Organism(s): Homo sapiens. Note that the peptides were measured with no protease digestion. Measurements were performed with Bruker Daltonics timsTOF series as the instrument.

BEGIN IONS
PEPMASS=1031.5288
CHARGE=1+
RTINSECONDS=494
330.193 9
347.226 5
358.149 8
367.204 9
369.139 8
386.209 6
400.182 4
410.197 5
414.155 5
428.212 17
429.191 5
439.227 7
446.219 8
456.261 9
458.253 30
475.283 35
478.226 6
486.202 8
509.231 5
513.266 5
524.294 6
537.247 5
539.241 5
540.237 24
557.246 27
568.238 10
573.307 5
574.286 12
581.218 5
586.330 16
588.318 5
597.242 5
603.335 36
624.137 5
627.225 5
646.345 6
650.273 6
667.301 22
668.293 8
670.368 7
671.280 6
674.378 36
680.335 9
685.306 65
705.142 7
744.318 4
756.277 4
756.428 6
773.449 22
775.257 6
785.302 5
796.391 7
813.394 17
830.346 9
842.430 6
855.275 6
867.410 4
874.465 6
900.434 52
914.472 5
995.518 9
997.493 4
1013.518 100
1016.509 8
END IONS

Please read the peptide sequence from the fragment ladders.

The precursor has m/z 1031.5288 and charge 1+, which gives a neutral mass of 1030.522 Da.

y series, read from the C-terminus, starting from water plus a proton (19.018):
y? 347.226: +328.208 = a gap, not read here
y? 475.283: +128.057 = Q
y? 603.335: +128.052 = Q
y? 674.378: +71.043 = A
y? 773.449: +99.071 = V
Taking the last y ion from MH+ leaves 258.08 = perhaps E + E

b-ion ladder, read starting at the N-terminus, from a single proton (1.007):
b? 358.149: +357.142 = a gap, not read here
b? 429.191: +71.042 = A
b? 557.246: +128.055 = Q
b? 685.306: +128.060 = Q
b? 813.394: +128.088 = K
b? 900.434: +87.040 = S
The last b ion falls 113.08 short of MH+ minus water, which corresponds to L/I

From these steps alone: <gap 258.08>VAQQKSL. Mass does not tell L from I, so L stands for either.

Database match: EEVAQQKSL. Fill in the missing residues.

EE weighs 258.085, for the gap of 258.08.
Total: 1030.529 Da calculated, 1030.522 Da from the precursor.

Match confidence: secure, 99%
Peak assignments: [(347.226, "y3"), (475.283, "y4"), (603.335, "y5"), (674.378, "y6"), (773.449, "y7"), (358.149, "b3"), (429.191, "b4"), (557.246, "b5"), (685.306, "b6"), (813.394, "b7"), (900.434, "b8"), (458.253, "y4-17"), (586.330, "y5-17"), (756.428, "y7-17"), (539.241, "b5-18"), (540.237, "b5-17"), (667.301, "b6-18"), (668.293, "b6-17"), (796.391, "b7-17"), (1013.518, "p-18"), (428.212, "int EVAQ")]